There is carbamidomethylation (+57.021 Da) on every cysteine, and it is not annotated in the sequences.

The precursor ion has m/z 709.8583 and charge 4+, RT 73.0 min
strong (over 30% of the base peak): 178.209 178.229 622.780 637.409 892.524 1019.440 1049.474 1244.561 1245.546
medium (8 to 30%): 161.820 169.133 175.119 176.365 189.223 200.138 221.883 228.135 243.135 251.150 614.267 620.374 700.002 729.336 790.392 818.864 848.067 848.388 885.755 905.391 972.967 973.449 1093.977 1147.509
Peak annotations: 175.119 (y1 +R); 905.391 (y6); 1019.440 (y7 +N); 1147.509 (y8 +Q); 1244.561 (y9 +P); 622.780 (y9²⁺); 972.967 (y15²⁺); 200.138 (b2 +KA); 637.409 (b6); 892.524 (b9 +PGT); 614.267 (y9-NH3²⁺); 620.374 (b6-NH3); 228.135 (internal LN); 243.135 (internal LE)
Peptide matches:
- KAPLNIPGTPVLEDFPQNDDEK[+114.0429]ER - strong
Molecular formula: C123H194N34O43; Calculated monoisotopic mass: 2835.4039 Da; Intensity explained: 46%; Bond coverage: 8 of 23; Precursor neutral mass: 2835.404 Da; Order not fixed by the main ion series: K1-A2, P3-I6, P7-T9, P10-F15, D19-E23

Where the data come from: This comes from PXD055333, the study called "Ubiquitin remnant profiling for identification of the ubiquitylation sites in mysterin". The sample was prepared from Homo sapiens. Sample details: strain: HEK293T; material: cells; genotype: mysterin RING finger mutant (H4014N) overexpression; extract: K-ε-GG ubiquitin remnant peptide enrichment. The protein sample was treated with trypsin for digestion. Peptides were fragmented with HCD and the spectra were recorded on Orbitrap Fusion Lumos.